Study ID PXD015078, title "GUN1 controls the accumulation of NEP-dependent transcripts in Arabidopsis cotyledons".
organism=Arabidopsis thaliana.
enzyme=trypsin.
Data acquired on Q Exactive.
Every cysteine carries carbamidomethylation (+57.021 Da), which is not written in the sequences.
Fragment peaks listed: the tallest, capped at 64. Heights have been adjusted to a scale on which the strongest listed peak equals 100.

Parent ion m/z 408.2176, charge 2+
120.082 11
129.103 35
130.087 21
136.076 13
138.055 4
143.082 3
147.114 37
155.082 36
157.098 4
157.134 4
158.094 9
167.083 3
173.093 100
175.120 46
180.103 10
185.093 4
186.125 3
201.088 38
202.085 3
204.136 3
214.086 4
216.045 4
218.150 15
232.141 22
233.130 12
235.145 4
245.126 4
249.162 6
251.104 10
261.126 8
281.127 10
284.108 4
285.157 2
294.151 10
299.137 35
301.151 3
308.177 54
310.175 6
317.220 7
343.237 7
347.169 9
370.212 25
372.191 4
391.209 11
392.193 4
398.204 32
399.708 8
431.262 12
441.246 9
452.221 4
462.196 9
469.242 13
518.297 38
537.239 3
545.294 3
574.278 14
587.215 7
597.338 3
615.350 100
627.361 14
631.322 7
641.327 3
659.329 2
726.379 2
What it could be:
1) AEPSNVAK, 99%
Chemical formula: C34H58N10O13
Calculated mass: 814.4185 Da
Neutral mass: 814.421 Da
Residues whose order the peaks leave open: A1-E2
Assignments:
  147.114 y1
  218.150 y2
  317.220 y3
  431.262 y4
  518.297 y5
  615.350 y6
  308.177 y6^2
  201.088 b2
  129.103 y1-18
  130.087 y1-17
  597.338 y6-18
  726.379 y7-18
  173.093 a2
  399.708 p-17^2
  157.098 internal-PS-28
  167.083 internal-PS-18
  185.093 internal-PS
  202.085 internal-SN
  281.127 internal-PSN-18
  285.157 internal-NVA
  299.137 internal-PSN
  301.151 internal-SNV
  372.191 internal-SNVA
  398.204 internal-PSNV
  469.242 internal-PSNVA